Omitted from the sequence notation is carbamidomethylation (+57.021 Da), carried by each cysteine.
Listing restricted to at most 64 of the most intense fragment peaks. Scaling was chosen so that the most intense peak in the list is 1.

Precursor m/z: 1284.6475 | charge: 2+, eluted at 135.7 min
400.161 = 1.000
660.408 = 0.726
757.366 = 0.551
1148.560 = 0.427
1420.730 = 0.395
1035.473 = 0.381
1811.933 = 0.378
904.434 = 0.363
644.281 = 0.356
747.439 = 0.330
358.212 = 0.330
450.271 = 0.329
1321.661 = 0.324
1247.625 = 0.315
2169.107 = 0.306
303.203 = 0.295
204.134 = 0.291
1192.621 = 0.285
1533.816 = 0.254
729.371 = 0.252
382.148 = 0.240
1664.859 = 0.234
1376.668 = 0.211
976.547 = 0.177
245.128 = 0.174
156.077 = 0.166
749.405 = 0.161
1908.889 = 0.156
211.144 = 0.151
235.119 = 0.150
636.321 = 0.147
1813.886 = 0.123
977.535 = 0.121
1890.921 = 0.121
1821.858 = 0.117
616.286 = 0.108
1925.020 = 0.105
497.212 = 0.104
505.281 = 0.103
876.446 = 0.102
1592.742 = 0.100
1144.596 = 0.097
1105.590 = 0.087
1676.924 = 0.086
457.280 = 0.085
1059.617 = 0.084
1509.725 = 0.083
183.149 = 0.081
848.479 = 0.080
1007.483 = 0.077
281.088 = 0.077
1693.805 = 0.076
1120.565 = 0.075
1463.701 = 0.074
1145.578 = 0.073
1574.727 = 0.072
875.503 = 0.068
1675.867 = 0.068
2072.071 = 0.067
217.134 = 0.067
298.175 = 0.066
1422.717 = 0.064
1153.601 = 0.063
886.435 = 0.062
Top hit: FDHPFIFMIVESETQSPLFVGK
How sure: 99%
Modifications: none | Molecular formula: C122H178N26O33S | Calculated monoisotopic mass: 2567.2770 Da | Precursor error: +1.3 ppm | Matched intensity: 87% | Backbone bonds with an ion: 18 of 21 | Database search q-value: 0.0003 | Neutral mass: 2567.280 Da
Annotated peaks:
ion	m/z
PL-CO internal	183.15
y2	204.13
PL internal	211.14
PF-CO internal	217.13
HP internal	235.12
PF internal	245.13
SPL internal	298.18
y3	303.20
PFI internal	358.21
b3-H2O	382.15
b3	400.16
y4	450.27
PLFV internal	457.28
b4	497.21
PFIF internal	505.28
a5	616.29
PFIFM internal	636.32
b5	644.28
y6	660.41
a6	729.37
y7	747.44
PFIFMI internal	749.41
b6	757.37
y8	875.50
b7	904.43
y9	976.55
a8	1007.48
b8	1035.47
y10	1105.59
a9	1120.57
y20-H2O++	1144.60
b9	1148.56
y20++	1153.60
y11	1192.62
b10	1247.63
y12	1321.66
b11	1376.67
y13	1420.73
b12	1463.70
y14	1533.82
b13-H2O	1574.73
b13	1592.74
y15	1664.86
b14	1693.81
y16	1811.93
b15	1821.86
b16	1908.89
y17	1925.02
y18	2072.07

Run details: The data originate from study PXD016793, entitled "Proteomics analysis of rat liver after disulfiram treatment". Source organism: Rattus norvegicus. The sample: strain: Sprague-Dawley; material: liver; treatment: disulfiram; dose: 100 mg/kg body weight; medium: standard diet; time: 12 weeks. For digestion, trypsin was used. How were the spectra acquired? On Q Exactive, using HCD.